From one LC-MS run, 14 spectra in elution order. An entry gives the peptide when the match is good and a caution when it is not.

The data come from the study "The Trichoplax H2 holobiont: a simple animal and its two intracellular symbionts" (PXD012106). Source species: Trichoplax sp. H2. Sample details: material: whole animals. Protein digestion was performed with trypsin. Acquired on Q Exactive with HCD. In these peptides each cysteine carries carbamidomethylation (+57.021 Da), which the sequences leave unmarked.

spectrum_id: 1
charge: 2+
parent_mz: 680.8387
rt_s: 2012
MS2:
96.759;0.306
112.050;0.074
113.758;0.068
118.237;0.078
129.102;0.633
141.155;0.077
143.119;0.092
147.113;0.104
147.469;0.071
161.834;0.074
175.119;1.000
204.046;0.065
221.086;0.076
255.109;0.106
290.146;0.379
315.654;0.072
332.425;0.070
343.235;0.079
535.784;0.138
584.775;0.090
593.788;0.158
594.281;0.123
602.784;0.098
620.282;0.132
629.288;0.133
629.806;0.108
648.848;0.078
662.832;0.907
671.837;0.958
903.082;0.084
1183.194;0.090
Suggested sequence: unidentified
Neutral mass: 1359.663 Da

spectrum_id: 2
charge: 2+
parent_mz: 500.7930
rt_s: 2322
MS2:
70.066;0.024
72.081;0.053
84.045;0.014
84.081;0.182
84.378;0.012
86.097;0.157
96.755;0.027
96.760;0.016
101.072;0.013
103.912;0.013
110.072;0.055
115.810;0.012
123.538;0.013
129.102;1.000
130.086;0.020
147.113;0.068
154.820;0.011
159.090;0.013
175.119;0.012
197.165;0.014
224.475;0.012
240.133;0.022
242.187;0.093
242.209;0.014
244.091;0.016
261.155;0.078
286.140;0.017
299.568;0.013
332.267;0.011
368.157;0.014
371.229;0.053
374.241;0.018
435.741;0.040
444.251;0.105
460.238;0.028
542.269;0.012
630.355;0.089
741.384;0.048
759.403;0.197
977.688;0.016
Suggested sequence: LKEGAQINK
Confidence: high
Backbone bonds with an ion: 6 of 8; Neutral mass: 999.571 Da
Ion assignments:
* 84.045 = immonium E-H2O
* 84.081 = immonium K-NH3
* 86.097 = immonium L/I
* 101.072 = immonium Q
* 129.102 = y1-H2O
* 130.086 = y1-NH3
* 147.113 = y1
* 242.187 = b2
* 261.155 = y2
* 371.229 = b3
* 374.241 = y3
* 435.741 = y8-NH3²⁺
* 444.251 = y8²⁺
* 630.355 = y6
* 741.384 = y7-H2O
* 759.403 = y7

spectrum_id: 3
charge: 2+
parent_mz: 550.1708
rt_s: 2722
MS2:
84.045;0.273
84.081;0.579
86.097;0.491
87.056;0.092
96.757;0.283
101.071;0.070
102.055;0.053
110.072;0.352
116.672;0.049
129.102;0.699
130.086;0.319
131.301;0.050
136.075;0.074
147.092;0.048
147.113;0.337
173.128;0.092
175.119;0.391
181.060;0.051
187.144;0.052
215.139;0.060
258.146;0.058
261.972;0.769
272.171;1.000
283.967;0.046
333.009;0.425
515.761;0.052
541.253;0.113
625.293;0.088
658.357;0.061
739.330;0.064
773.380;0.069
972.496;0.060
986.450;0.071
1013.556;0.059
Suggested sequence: none found
Neutral mass: 1098.327 Da

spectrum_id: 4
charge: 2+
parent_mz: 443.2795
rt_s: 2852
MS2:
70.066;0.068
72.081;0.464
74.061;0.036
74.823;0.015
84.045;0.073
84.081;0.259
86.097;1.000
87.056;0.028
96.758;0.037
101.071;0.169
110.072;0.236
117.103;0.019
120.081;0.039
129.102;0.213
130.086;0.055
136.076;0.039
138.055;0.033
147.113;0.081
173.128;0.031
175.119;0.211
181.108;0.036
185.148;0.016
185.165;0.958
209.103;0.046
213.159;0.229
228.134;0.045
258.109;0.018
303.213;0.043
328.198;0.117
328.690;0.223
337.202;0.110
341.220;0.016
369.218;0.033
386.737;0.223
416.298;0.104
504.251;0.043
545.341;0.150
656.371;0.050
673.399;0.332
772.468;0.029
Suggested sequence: LVQELKR
Confidence: high
Backbone bonds with an ion: 6 of 6; Neutral mass: 884.544 Da
Ion assignments:
* 72.081 = immonium V
* 84.045 = immonium E-H2O
* 84.081 = immonium K-NH3
* 86.097 = immonium L/I
* 101.071 = immonium Q
* 175.119 = y1
* 185.165 = a2
* 213.159 = b2
* 228.134 = int. VQ
* 258.109 = int. QE
* 303.213 = y2
* 328.198 = y5-H2O²⁺
* 328.690 = y5-NH3²⁺
* 337.202 = y5²⁺
* 341.220 = b3
* 386.737 = y6²⁺
* 416.298 = y3
* 545.341 = y4
* 656.371 = y5-NH3
* 673.399 = y5
* 772.468 = y6

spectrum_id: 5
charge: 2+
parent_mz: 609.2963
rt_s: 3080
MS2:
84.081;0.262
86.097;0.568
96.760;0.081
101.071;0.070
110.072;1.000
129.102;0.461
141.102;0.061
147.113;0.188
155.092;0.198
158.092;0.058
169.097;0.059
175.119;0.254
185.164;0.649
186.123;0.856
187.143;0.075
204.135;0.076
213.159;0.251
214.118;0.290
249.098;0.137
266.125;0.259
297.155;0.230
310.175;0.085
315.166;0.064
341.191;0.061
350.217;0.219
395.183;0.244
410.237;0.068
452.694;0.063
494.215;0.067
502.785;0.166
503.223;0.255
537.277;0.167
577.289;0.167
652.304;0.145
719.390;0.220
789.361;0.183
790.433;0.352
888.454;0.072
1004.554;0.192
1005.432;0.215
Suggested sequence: LVTDHDYAQR
Confidence: high
Backbone bonds with an ion: 6 of 9; Neutral mass: 1216.578 Da
Ion assignments:
* 86.097 = immonium L/I
* 101.071 = immonium Q
* 110.072 = immonium H
* 158.092 = y1-NH3
* 175.119 = y1
* 185.164 = a2
* 213.159 = b2
* 395.183 = y6²⁺
* 452.694 = y7²⁺
* 494.215 = y8-H2O²⁺
* 503.223 = y8²⁺
* 537.277 = y4
* 652.304 = y5
* 789.361 = y6
* 1005.432 = y8
Looks chimeric with: NVTIAGHLAHGK [z=2] - y1 147.113, y2 204.135, b2 214.118, b3 315.166, y3 341.191, y7 719.390, y8 790.433, y10 1004.554

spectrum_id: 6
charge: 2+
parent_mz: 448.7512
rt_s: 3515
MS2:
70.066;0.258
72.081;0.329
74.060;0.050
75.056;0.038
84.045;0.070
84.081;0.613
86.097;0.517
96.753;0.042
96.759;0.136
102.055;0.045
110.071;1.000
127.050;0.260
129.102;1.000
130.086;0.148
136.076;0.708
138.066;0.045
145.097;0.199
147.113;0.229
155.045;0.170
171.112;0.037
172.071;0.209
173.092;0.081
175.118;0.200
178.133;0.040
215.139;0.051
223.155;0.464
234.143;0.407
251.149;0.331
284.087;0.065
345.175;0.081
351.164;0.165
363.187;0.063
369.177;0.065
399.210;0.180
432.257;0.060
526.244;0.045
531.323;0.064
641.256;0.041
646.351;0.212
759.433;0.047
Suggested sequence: HININTGK
Confidence: low
Neutral mass: 895.488 Da
Ion assignments:
* 74.060 = immonium T
* 84.081 = immonium K-NH3
* 86.097 = immonium L/I
* 110.071 = immonium H
* 129.102 = y1-H2O
* 130.086 = y1-NH3
* 147.113 = y1
* 223.155 = a2
* 251.149 = b2
* 646.351 = y6
* 759.433 = y7

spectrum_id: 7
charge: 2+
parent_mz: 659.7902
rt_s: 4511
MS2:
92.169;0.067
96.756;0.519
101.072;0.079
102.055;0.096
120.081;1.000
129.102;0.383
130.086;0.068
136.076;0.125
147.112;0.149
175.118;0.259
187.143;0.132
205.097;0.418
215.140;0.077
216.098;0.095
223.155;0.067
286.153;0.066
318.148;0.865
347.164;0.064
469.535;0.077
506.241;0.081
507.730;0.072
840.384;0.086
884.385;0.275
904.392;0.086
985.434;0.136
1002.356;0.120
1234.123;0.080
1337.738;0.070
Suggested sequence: FGETSQYNNMK
Confidence: high
Backbone bonds with an ion: 5 of 10; Neutral mass: 1317.566 Da
Ion assignments:
* 101.072 = immonium Q
* 102.055 = immonium E
* 120.081 = immonium F
* 129.102 = y1-H2O
* 130.086 = y1-NH3
* 136.076 = immonium Y
* 147.112 = y1
* 205.097 = b2
* 216.098 = int. SQ
* 506.241 = y4
* 884.385 = y7
* 985.434 = y8

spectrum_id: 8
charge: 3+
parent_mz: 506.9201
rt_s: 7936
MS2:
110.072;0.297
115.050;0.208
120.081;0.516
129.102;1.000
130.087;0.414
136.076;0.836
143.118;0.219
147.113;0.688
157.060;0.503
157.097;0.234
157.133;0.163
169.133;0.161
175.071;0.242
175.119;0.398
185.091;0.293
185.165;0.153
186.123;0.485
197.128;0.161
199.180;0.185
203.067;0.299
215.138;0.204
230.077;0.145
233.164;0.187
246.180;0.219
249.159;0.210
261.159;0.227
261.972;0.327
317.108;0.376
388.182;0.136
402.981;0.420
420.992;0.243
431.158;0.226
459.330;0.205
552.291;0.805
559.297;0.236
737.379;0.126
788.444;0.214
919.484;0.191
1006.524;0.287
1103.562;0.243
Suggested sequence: unassigned
Neutral mass: 1517.738 Da

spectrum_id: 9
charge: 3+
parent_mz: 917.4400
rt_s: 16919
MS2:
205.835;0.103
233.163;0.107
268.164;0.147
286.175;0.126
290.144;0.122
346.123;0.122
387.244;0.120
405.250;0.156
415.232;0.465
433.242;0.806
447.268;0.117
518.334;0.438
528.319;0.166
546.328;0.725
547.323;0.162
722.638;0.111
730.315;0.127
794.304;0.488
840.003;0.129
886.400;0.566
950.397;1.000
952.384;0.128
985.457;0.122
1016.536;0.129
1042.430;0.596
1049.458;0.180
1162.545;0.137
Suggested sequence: unassigned
Neutral mass: 2749.298 Da

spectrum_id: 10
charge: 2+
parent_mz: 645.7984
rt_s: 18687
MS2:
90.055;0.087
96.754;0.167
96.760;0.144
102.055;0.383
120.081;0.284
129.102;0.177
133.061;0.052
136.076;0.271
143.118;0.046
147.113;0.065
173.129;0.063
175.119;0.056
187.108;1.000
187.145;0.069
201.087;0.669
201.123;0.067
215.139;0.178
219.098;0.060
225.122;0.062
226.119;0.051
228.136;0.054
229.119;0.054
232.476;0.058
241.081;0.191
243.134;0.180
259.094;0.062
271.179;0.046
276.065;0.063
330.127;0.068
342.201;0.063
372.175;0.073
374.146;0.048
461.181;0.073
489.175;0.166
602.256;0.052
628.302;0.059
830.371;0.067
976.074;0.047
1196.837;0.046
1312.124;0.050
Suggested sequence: DCGGVLVELEEA
Confidence: high
Backbone bonds with an ion: 6 of 11; Neutral mass: 1289.582 Da
Ion assignments:
* 90.055 = y1
* 102.055 = immonium E
* 201.087 = y2-H2O
* 219.098 = y2
* 276.065 = b2
* 330.127 = y3-H2O
* 342.201 = int. LVE
* 372.175 = int. ELE
* 374.146 = int. CGGV
* 461.181 = a5
* 489.175 = b5
* 602.256 = b6
* 830.371 = b8

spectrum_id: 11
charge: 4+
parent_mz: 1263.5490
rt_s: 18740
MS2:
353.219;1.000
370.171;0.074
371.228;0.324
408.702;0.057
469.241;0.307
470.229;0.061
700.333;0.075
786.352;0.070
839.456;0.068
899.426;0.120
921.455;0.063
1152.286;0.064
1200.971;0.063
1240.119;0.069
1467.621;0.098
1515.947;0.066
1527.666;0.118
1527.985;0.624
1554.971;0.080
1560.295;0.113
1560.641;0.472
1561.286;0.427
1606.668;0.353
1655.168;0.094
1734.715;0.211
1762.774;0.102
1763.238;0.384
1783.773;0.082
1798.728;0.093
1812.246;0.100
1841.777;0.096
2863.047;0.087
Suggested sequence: none found
Neutral mass: 5050.167 Da

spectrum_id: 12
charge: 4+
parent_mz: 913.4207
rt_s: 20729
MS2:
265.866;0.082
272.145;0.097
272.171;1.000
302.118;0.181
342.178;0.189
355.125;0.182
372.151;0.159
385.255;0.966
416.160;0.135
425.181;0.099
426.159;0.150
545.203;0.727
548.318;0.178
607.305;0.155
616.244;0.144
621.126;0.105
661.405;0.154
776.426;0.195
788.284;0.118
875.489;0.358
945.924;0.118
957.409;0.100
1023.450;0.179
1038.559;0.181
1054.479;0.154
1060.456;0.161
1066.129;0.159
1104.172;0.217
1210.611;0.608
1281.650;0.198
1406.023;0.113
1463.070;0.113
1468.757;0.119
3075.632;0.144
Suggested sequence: no confident match
Neutral mass: 3649.654 Da

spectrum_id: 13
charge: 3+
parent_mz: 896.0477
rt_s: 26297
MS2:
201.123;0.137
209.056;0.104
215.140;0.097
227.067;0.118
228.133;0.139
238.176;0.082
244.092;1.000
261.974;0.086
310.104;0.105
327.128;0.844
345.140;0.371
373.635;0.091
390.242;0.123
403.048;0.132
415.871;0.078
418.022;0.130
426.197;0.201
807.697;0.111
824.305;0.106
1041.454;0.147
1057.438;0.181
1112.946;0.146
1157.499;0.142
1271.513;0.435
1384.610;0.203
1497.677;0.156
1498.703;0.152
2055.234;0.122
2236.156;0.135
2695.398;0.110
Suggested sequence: no peptide assigned
Neutral mass: 2685.121 Da

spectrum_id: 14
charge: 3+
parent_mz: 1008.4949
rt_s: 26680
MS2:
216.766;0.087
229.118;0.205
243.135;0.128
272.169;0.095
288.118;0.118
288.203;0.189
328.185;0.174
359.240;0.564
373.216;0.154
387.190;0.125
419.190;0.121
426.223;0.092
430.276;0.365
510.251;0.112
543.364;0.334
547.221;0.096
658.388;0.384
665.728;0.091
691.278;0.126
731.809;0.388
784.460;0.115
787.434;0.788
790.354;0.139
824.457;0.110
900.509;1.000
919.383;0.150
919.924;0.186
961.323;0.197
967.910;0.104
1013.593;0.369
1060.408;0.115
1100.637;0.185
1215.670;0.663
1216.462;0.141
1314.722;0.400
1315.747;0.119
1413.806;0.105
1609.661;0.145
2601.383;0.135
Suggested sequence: none found
Neutral mass: 3022.463 Da